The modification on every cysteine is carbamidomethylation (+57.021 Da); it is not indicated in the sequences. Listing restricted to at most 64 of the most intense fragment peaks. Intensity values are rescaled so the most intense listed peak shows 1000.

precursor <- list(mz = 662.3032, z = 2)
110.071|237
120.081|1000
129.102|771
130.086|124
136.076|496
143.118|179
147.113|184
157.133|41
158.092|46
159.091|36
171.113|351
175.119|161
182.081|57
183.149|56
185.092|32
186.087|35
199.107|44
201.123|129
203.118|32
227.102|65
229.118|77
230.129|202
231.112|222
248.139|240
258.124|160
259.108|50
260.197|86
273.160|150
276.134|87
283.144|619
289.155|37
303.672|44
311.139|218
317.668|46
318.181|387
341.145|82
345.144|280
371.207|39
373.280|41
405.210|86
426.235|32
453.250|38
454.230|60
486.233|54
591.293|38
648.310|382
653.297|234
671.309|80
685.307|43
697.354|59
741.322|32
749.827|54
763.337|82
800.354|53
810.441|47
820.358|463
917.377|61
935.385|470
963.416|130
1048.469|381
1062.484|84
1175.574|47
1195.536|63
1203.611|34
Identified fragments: 175.119 = y1 +R; 405.210 = y3 +TE; 591.293 = y4 +W; 648.310 = y5 +G; 763.337 = y6 +D; 820.358 = y7 +G; 935.385 = y8 +D; 1048.469 = y9 +L; 1195.536 = y10 +F; 276.134 = b2 +QF; 158.092 = y1-NH3; 917.377 = y8-H2O; 258.124 = b2-H2O; 259.108 = b2-NH3; 371.207 = b3-H2O; 486.233 = b4-H2O; 248.139 = a2; 653.297 = parent-H2O++; 201.123 = internal LD-CO; 229.118 = internal LD; 120.081 = Imm-F; 159.091 = Imm-W
Peptide call: QFLDGDGWTER (confident, 99%)
Modified residues: none | Precursor error: +2.1 ppm | Explained intensity: 42% | Bond coverage: 9 of 10 | Source protein: Calreticulin (CALR, P52193) | Protein positions: 26-36 | Neutral mass: 1322.592 Da | Peptide ends: one end was not made by the enzyme

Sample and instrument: Sampled organism(s): Bos taurus. Conditions of this sample: material: rod outer segment membranes. Cleavage enzyme: trypsin. The peptide ions were fragmented by HCD; the mass spectrometer was Orbitrap Exploris 480.